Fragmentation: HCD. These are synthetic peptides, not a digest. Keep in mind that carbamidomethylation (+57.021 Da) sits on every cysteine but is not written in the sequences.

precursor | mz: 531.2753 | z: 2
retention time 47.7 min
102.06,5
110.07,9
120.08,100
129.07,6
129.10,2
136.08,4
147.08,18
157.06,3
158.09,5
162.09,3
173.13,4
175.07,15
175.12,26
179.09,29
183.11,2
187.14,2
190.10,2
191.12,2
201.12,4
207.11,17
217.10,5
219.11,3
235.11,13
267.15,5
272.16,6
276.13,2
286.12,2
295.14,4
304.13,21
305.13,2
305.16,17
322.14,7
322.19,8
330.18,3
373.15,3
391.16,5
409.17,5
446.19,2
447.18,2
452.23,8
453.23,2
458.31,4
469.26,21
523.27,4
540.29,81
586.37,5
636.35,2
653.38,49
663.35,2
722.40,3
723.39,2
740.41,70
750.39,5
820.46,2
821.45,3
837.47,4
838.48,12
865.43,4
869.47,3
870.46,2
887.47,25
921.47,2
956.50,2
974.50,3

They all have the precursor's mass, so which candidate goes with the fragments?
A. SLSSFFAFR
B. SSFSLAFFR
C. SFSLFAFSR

Choice B (SSFSLAFFR). The b and y ions that match come to 5 for A, 11 for B and 5 for C.

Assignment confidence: confident, 99%
Ions assigned:
120.08  immonium F
540.29  y(4)
740.41  y(6)
653.38  y(5)
175.12  y(1)
887.47  y(7)
469.26  y(3)
304.13  b(3)-H2O
147.08  a(2)
207.11  int SF-CO
305.16  y(2)-NH3
175.07  b(2)
235.11  int SF
322.19  y(2)
452.23  y(3)-NH3
322.14  b(3)
272.16  int SLA
391.16  b(4)-H2O
217.10  int SF-H2O
158.09  y(1)-NH3
409.17  b(4)
267.15  int FF-CO
201.12  int SL
523.27  y(4)-NH3
173.13  int SL-CO
295.14  int FF
219.11  int AF
869.47  y(7)-H2O
722.40  y(6)-H2O
157.06  b(2)-H2O
974.50  y(8)
870.46  y(7)-NH3
183.11  int SL-H2O
723.39  y(6)-NH3
191.12  int AF-CO
956.50  y(8)-H2O
636.35  y(5)-NH3